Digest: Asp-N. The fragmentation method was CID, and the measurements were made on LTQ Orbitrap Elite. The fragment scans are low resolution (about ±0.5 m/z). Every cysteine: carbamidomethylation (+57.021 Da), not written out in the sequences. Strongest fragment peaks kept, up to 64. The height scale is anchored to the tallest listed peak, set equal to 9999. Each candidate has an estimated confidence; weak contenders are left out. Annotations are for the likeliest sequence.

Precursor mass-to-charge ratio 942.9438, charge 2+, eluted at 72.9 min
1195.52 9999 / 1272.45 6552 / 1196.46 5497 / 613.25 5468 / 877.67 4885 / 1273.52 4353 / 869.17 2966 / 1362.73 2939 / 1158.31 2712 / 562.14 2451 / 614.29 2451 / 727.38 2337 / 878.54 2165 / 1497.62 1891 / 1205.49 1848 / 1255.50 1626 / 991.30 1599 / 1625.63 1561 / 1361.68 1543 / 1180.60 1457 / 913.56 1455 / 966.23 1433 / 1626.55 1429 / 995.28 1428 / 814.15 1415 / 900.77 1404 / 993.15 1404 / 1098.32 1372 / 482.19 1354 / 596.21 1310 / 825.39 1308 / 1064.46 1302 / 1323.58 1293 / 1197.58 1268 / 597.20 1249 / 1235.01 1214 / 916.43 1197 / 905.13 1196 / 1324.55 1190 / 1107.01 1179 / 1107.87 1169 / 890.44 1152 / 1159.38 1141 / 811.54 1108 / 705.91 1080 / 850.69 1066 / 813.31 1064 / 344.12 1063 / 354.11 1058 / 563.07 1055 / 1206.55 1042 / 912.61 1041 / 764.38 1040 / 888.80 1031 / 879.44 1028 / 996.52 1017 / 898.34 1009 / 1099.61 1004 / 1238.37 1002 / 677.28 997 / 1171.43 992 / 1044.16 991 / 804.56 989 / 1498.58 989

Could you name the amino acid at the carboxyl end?
Leucine or isoleucine (L/I)

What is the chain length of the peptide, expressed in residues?
Number of residues: 16.

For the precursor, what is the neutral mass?
It comes to 1883.873 Da, via (m/z − 1.00728) × 2.

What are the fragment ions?
mz,ion
613.25,y5
727.38,y6 +N
1098.32,y9 +ENQ
1195.52,y10 +P
1323.58,y11 +K
705.91,y12++ +S
344.12,b3 +DID
562.14,b5 +MS
916.43,b8 +KPE
1158.31,b10 +NQ
1272.45,b11 +N
1497.62,b13 +PQ
1625.63,b14 +Q
813.31,b14++
877.67,b15++ +Q
596.21,y5-NH3
898.34,b8-H2O
1255.50,b11-NH3
563.07,b5 isotope
614.29,y5 isotope
1159.38,b10 isotope
1196.46,y10 isotope
1273.52,b11 isotope
1324.55,y11 isotope
1498.58,b13 isotope
1626.55,b14 isotope

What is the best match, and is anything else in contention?
DIDMSKPENQNPQQQL (high)

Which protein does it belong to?
Uncharacterized Nudix hydrolase P35G2.12 (SPBP35G2.12, Q9P791), residues 140 to 155.

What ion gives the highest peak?
The identity of the m/z 1195.52 peak is y10: the last 10 residues (PENQNPQQQL), charge 1+.

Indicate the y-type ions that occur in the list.
y5, y6, y9, y10, y11 and y12.

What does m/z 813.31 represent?
The peak at m/z 813.31 is the ion b14++, which here means the first 14 residues (DIDMSKPENQNPQQ), charge 2+.